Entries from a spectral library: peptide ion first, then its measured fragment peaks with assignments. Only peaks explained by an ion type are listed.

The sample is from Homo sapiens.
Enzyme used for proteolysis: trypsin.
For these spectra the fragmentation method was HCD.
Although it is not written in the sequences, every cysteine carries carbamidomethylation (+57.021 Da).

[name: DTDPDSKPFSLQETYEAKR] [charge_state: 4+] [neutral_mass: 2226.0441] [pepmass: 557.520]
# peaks
120.081 <7> immonium F;
136.076 <11> immonium Y;
175.120 <16> y1;
185.093 <12> internal DP-CO;
189.088 <56> a2;
199.072 <60> b2-H2O;
213.088 <18> internal DP;
216.136 <8> internal SK;
217.083 <32> b2;
300.120 <7> internal PDS;
303.214 <6> y2;
314.099 <30> b3-H2O;
332.111 <9> b3;
332.161 <9> internal PFS;
333.683 <6> y5++;
374.253 <15> y3;
384.207 <14> y6++;
428.215 <10> internal PDSK;
439.724 <6> y7-H2O++;
445.245 <7> internal PFSL;
448.729 <7> y7++;
474.745 <20> y16++++;
474.997 <19> y16++++ M+1;
490.255 <9> y12+++;
503.297 <24> y4;
503.753 <10> y8-H2O++;
504.240 <13> y8-NH3++;
512.760 <9> y8++;
600.308 <8> y15+++;
603.811 <12> y10-H2O++;
612.815 <10> y10++;
632.656 <75> y16+++;
632.991 <100> y16+++ M+1;
666.359 <34> y5;
670.999 <19> y17+++;
734.877 <54> y12++;
767.406 <38> y6;
798.923 <7> y13++;
842.445 <14> y14++;
896.449 <40> y7;
899.954 <16> y15++;
1007.483 <10> y8-NH3;
1024.510 <21> y8
Estimated confidence: firm